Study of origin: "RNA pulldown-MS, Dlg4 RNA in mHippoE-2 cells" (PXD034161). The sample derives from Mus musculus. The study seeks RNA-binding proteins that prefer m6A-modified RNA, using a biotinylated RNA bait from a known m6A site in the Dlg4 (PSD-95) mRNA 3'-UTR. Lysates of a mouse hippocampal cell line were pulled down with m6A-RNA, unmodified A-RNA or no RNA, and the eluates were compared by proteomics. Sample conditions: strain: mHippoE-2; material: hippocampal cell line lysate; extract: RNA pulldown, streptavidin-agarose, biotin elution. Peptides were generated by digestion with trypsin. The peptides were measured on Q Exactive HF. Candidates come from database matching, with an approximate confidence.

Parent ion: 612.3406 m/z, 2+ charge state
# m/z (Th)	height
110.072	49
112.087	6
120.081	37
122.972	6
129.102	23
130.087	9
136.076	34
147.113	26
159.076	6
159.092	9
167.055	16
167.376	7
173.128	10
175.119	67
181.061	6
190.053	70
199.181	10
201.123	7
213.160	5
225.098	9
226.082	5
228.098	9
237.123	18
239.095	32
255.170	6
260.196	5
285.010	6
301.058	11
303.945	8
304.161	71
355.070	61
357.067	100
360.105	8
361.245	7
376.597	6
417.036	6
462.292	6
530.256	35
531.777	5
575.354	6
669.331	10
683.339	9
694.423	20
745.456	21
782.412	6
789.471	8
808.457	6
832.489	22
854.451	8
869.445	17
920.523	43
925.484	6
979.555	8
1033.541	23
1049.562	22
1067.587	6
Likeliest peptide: [-17.0265]-QLLSLRPEER, fairly high, 90%
Monoisotopic mass: 1222.6670 Da; Cleavages seen: 3 of 9; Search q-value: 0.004; Protein's organism: Mus musculus; Residues whose order the peaks leave open: Q1-R6, P7-E8
Ions assigned: 112.087 is Imm-R-NH3 | 175.119 is y1 | 304.161 is y2 | 530.256 is y4 | 669.331 is y5-NH3 | 694.423 is b6 | 782.412 is y6-NH3 | 869.445 is y7-NH3 | 920.523 is b8 | 1049.562 is b9